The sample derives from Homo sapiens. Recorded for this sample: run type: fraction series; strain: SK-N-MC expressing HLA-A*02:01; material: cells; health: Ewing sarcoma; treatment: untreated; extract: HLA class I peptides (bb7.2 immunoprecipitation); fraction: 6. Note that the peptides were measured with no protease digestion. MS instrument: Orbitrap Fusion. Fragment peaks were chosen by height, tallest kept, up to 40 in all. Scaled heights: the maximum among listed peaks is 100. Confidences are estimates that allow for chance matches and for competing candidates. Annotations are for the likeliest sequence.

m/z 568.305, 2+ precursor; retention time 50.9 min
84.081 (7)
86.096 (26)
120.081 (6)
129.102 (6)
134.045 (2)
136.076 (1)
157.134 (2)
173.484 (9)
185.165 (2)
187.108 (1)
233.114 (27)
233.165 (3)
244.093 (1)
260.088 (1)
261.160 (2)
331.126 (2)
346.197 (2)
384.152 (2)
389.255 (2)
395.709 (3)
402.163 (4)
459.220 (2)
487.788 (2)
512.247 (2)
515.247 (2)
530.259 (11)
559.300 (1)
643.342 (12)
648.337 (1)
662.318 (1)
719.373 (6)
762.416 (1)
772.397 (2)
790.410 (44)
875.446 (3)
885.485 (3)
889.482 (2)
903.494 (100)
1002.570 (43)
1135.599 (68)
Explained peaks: 84.081 [imm. K-NH3] | 86.096 [imm. L/I] | 120.081 [imm. F] | 134.045 [y1] | 233.114 [y2] | 233.165 [a2] | 244.093 [internal GDA] | 260.088 [internal SGD] | 261.160 [b2] | 331.126 [internal SGDA] | 346.197 [y3] | 389.255 [b3] | 395.709 [b8^2] | 559.300 [precursor-H2O^2] | 648.337 [b6] | 719.373 [b7] | 762.416 [a8] | 772.397 [b8-H2O] | 790.410 [b8] | 875.446 [y9] | 885.485 [b9-H2O] | 903.494 [b9] | 1002.570 [b10] | 1135.599 [precursor]
Best hit: FLKSGDAAIVD - 99%
PTMs: none | Formula: C51H82N12O17 | Monoisotopic mass: 1134.5921 Da | Intensity explained: 86% | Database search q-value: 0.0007 | Neutral mass: 1134.595 Da | Residues whose order the peaks leave open: F1-L2, S4-D6